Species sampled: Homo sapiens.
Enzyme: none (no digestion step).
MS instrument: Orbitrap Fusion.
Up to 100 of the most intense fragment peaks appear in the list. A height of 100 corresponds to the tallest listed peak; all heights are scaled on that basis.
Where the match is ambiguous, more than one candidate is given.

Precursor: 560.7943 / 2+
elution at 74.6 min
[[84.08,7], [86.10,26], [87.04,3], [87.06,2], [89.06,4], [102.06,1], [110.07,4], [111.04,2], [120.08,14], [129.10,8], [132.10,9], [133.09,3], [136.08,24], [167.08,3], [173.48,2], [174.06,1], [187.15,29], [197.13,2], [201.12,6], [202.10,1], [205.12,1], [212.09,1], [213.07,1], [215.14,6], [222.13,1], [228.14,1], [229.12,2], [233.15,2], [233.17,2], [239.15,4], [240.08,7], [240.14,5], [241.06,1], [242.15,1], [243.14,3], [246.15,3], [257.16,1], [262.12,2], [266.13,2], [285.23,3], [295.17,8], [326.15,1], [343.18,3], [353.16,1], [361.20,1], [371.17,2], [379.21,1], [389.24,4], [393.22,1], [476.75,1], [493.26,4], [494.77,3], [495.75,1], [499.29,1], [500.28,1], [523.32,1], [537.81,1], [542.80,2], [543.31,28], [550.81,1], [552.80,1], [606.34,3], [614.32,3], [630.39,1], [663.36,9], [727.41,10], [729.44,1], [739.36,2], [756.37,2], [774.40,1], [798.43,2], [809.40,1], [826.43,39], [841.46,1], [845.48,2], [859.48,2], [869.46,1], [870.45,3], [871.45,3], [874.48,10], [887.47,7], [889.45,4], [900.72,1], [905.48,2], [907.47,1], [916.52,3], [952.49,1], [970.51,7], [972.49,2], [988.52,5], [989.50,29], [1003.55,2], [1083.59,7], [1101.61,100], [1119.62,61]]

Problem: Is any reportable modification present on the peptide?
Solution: The answer is no.

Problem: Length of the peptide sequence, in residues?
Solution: Peptide length = 9 residues.

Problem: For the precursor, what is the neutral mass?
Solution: 1119.574 Da, the result of (m/z minus 1.00728) times 2.

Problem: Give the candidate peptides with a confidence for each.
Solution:
1) HQINIGYYL (prob. 0.99)

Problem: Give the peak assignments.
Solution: b7 (826.43), imm L/I (86.10), imm Y (136.08), y1 (132.10), b6 (663.36), y2 (295.17), imm H (110.07), b4 (493.26), b5 (606.34), b2 (266.13), a7 (798.43), imm N (87.06), b7-NH3 (809.40), b3-H2O (361.20), b3 (379.21)

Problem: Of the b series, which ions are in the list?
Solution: b2, b3, b4, b5, b6 and b7.

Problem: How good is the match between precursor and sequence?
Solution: Taking 560.7929 as the calculated m/z, the error equals +2.5 ppm.

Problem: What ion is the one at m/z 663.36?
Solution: Ion b6 is the peak at m/z 663.36: the first 6 residues (HQINIG), charge 1+.

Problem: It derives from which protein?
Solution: E3 ubiquitin-protein ligase DZIP3 (DZIP3, Q86Y13), residues 127 to 135.